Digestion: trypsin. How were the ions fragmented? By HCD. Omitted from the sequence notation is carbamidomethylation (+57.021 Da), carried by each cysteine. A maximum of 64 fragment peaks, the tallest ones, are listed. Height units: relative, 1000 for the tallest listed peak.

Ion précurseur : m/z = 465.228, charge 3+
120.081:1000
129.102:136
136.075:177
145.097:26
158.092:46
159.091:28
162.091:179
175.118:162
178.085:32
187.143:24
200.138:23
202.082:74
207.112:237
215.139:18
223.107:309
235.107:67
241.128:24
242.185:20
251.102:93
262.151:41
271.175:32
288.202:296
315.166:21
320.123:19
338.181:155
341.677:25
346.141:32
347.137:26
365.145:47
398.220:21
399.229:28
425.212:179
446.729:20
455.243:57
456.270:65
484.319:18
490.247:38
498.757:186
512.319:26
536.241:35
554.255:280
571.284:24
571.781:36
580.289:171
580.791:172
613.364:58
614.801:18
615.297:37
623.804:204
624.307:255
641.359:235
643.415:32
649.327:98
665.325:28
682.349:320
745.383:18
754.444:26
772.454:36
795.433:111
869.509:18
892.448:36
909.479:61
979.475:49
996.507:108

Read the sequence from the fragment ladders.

The precursor ion at m/z 465.228 carries charge 3+, so its neutral mass is 1392.662 Da.

For the y series, read from the C-terminus and start from water plus a proton (19.018):
y1 175.118: +156.100 = R
y2 262.151: +87.033 = S
y3 425.212: +163.061 = Y
y4 554.255: +129.043 = E
y5 682.349: +128.094 = K
y6 795.433: +113.084 = L/I
y7 909.479: +114.046 = N
y8 996.507: +87.028 = S
Spacing between the final y ion and MH+: 397.16 = a gap, not read here

Together the steps give (397.16 Da)SNLKEYSR, with each open stretch written as its mass. Each L may be isoleucine.

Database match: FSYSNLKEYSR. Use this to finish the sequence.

FSY accounts for the 397.16 gap (calc. 397.164).
Total: 1392.667 Da calculated, 1392.662 Da from the precursor.

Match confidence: confident
Peak labels:
120.081,immonium F
136.075,immonium Y
158.092,y1-NH3
175.118,y1
202.082,int SN
207.112,a2
223.107,int SY-CO
235.107,b2
242.185,int LK
251.102,int SY
262.151,y2
315.166,int SNL
341.677,y5^2
365.145,int YSN
398.220,y6^2
425.212,y3
446.729,y7-NH3^2
455.243,y7^2
490.247,y8-NH3^2
498.757,y8^2
536.241,y4-H2O
554.255,y4
571.284,y9-H2O^2
571.781,y9-NH3^2
580.289,y9^2
580.791,y9^2 isotope
614.801,y10-H2O^2
615.297,y10-NH3^2
623.804,y10^2
624.307,y10^2 isotope
665.325,y5-NH3
682.349,y5
795.433,y6
892.448,y7-NH3
909.479,y7
979.475,y8-NH3
996.507,y8